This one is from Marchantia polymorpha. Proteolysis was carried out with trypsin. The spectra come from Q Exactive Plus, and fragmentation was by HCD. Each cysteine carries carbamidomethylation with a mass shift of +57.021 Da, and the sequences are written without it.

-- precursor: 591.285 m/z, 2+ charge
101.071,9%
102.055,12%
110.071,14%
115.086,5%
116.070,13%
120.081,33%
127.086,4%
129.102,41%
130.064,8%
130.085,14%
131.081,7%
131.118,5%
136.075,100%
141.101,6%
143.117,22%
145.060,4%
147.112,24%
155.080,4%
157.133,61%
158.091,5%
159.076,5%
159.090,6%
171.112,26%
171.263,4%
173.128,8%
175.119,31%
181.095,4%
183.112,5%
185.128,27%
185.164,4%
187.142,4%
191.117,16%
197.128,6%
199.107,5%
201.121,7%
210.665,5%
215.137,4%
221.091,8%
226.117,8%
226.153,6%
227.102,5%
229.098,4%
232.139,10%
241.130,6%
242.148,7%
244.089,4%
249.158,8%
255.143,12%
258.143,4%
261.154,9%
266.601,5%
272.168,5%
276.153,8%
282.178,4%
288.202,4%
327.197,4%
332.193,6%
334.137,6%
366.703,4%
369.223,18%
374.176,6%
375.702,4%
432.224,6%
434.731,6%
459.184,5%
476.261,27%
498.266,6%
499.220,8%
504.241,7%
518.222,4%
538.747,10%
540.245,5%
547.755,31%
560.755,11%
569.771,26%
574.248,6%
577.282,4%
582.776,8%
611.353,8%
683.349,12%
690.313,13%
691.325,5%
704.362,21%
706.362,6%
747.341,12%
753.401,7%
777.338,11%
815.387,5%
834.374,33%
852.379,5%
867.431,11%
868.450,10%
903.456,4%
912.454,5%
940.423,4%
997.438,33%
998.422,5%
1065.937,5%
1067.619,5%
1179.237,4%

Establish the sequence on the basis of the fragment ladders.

The 2+ precursor at m/z 591.285 corresponds to a neutral mass of 1180.555 Da.

y-ion series, C-terminus onward, starting at 19.018 (water plus a proton):
y1 147.112: +128.094 = K
y2 261.154: +114.042 = N
y4 504.241: +243.087 = a gap consistent with D + Q, or E + N, or G + W
y5 690.313: +186.072 = W
y6 777.338: +87.025 = S
y7 834.374: +57.036 = G
y8 997.438: +163.064 = Y
Intact peptide (MH+) less the final y ion: 184.12 = a gap consistent with A + L/I

Putting the steps together: <gap 184.12>YGSW<gap 243.087>NK. This is not a full sequence.

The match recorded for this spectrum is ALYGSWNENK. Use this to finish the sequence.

Gap 184.12 -> AL (184.121)
Gap 243.087 -> NE (243.086)
The peptide's calculated mass is 1180.551 Da.

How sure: 0.99
Marked peaks:
102.055 imm(E)
129.102 y1-H2O
130.085 y1-NH3
136.075 imm(Y)
147.112 y1
157.133 a2
159.090 imm(W)
185.128 b2
261.154 y2
499.220 y8++
504.241 y4
582.776 p-NH3++
690.313 y5
777.338 y6
834.374 y7
997.438 y8